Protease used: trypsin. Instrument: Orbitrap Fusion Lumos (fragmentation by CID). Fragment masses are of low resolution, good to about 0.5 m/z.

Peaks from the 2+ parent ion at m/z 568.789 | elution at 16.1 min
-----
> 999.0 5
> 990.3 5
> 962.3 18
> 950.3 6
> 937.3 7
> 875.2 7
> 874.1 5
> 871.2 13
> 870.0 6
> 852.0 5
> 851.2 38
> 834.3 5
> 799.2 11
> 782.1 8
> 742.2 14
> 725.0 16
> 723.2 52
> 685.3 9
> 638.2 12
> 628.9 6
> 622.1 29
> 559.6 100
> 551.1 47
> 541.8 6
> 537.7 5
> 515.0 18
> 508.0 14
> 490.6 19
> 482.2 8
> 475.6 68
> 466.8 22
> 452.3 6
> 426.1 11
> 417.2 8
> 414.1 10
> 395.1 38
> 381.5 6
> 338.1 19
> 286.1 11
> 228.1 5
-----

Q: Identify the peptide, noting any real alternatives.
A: GEVQTNLGYR
How sure: 0.99

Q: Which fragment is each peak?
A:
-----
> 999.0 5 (?)
> 990.3 5 (?)
> 962.3 18 (b9)
> 950.3 6 (y8)
> 937.3 7 (?)
> 875.2 7 (?)
> 874.1 5 (?)
> 871.2 13 (?)
> 870.0 6 (?)
> 852.0 5 (y7 13C)
> 851.2 38 (y7)
> 834.3 5 (y7-NH3)
> 799.2 11 (b8)
> 782.1 8 (b8-NH3)
> 742.2 14 (b7)
> 725.0 16 (?)
> 723.2 52 (y6)
> 685.3 9 (?)
> 638.2 12 (?)
> 628.9 6 (?)
> 622.1 29 (y5)
> 559.6 100 (precursor-H2O++)
> 551.1 47 (?)
> 541.8 6 (?)
> 537.7 5 (?)
> 515.0 18 (b5)
> 508.0 14 (y4)
> 490.6 19 (?)
> 482.2 8 (?)
> 475.6 68 (y8++)
> 466.8 22 (y8-H2O++)
> 452.3 6 (?)
> 426.1 11 (y7++)
> 417.2 8 (y7-H2O++)
> 414.1 10 (b4)
> 395.1 38 (y3)
> 381.5 6 (?)
> 338.1 19 (y2)
> 286.1 11 (b3)
> 228.1 5 (?)
-----

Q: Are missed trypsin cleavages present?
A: Missed cleavages: none.